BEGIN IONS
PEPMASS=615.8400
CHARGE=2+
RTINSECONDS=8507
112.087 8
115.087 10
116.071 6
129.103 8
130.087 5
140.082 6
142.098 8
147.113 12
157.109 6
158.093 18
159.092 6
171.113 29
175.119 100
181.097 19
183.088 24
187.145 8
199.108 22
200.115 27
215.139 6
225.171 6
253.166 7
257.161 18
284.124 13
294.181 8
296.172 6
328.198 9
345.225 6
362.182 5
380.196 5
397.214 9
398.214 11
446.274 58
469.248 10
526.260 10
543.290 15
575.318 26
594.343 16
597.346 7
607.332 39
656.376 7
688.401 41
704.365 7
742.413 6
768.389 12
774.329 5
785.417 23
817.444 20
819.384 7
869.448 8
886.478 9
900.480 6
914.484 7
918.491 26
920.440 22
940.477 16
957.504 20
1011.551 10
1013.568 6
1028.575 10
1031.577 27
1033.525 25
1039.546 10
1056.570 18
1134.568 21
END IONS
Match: (carb)-RLTELETAVR
Conf.: probable, 90%
Formula: C51H91N17O18; Error: -6.0 ppm; Cleavages seen: 9 of 9; Observed mass: 1229.665 Da
What each peak is: 112.087: imm. R-NH3, 157.109: y1-H2O, 158.093: y1-NH3, 171.113: int(AV), 175.119: y1, 187.145: int(LT-CO), 200.115: b1, 215.139: int(LT), 257.161: y2-NH3, 296.172: b2-NH3, 328.198: y3-NH3, 345.225: y3, 446.274: y4, 526.260: b4-NH3, 543.290: b4, 575.318: y5, 607.332: prec-NH3²⁺, 656.376: b5, 688.401: y6, 768.389: b6-NH3, 785.417: b6, 817.444: y7, 900.480: y8-H2O, 918.491: y8, 940.477: b8-NH3, 957.504: b8, 1013.568: y9-H2O, 1028.575: a9, 1031.577: y9, 1039.546: b9-NH3, 1056.570: b9

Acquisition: The sample derives from Homo sapiens. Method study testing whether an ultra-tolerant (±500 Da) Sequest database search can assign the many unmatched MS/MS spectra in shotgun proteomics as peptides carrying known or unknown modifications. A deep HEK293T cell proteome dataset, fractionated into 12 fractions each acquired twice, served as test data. Sample details: strain: HEK293T; material: cells; method: Q Exactive, data-dependent MS/MS. The sample was digested using trypsin. These are HCD spectra.